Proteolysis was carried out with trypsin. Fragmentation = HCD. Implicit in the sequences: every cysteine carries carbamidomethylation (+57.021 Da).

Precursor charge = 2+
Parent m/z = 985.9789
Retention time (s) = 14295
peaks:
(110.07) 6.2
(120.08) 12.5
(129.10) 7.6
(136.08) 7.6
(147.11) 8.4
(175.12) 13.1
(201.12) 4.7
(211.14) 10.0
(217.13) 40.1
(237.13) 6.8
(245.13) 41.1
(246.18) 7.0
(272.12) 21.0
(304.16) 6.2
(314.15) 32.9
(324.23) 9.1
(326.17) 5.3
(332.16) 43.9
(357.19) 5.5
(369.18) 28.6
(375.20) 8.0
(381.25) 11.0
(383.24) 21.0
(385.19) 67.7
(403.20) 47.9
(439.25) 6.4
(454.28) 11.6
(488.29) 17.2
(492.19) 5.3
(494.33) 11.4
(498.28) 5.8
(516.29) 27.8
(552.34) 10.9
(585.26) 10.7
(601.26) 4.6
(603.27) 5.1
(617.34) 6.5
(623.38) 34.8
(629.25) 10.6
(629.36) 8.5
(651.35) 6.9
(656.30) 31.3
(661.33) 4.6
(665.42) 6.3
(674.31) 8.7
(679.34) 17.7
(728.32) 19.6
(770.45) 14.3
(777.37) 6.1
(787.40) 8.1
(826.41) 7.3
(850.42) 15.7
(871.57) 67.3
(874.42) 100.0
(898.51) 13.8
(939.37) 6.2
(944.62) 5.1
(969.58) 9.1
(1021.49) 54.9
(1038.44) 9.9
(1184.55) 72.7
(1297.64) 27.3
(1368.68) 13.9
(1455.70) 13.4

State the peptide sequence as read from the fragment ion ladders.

Precursor at m/z 985.9789 and 2+, hence neutral mass 1969.943 Da.

y series, C-terminal residue first, counted from water plus a proton (19.018):
y1 147.11: +128.09 = K
y2 246.18: +99.07 = V
y3 383.24: +137.06 = H
y4 454.28: +71.04 = A
y5 617.34: +163.06 = Y
y6 777.37: +160.03 = C(+57.02)
y7 874.42: +97.05 = P
y8 1021.49: +147.07 = F
y9 1184.55: +163.06 = Y
y10 1297.64: +113.09 = L/I
y11 1368.68: +71.04 = A
y12 1455.70: +87.02 = S
The last y ion falls 515.25 short of MH+, which corresponds to a stretch that the mass alone does not identify

From the N-terminus, the b series, with one proton (1.007) as its origin:
b2 272.12: +271.11 = a gap, perhaps D + R
b3 369.18: +97.06 = P
b5 603.27: +234.09 = a gap, perhaps A + Y, or F + S
b6 674.31: +71.04 = A
b7 787.40: +113.09 = L/I

b 369.18 plus y 1455.70 differs from the neutral mass plus two protons by 147.08 = F

The steps fix (271.11 Da)PFSALYFPCYAHVK, where a mass stands for residues that they leave open. L stands for leucine or isoleucine, which have the same mass.

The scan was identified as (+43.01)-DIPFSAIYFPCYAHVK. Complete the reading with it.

The gap of 271.11 is (+43.01)-DI, calculated 271.117.
The peptide's calculated mass is 1969.940 Da.

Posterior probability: 0.99
Ions assigned: [(110.07, "imm H"), (120.08, "imm F"), (129.10, "y(1)-H2O"), (136.08, "imm Y"), (147.11, "y(1)"), (211.14, "int(IP)"), (217.13, "int(PF-CO)"), (237.13, "int(HV)"), (245.13, "int(PF)"), (246.18, "y(2)"), (272.12, "b(2)"), (314.15, "int(PFS-H2O)"), (332.16, "int(PFS)"), (369.18, "b(3)"), (383.24, "y(3)"), (403.20, "int(PFSA)"), (454.28, "y(4)"), (492.19, "int(PCYA)"), (585.26, "b(5)-H2O"), (603.27, "b(5)"), (617.34, "y(5)"), (629.25, "int(PCYAH)"), (656.30, "b(6)-H2O"), (674.31, "b(6)"), (679.34, "int(PFSAIY)"), (728.32, "int(PCYAHV)"), (777.37, "y(6)"), (787.40, "b(7)"), (850.42, "y(14)(2+)"), (874.42, "y(7)"), (1021.49, "y(8)"), (1184.55, "y(9)"), (1297.64, "y(10)"), (1368.68, "y(11)"), (1455.70, "y(12)")]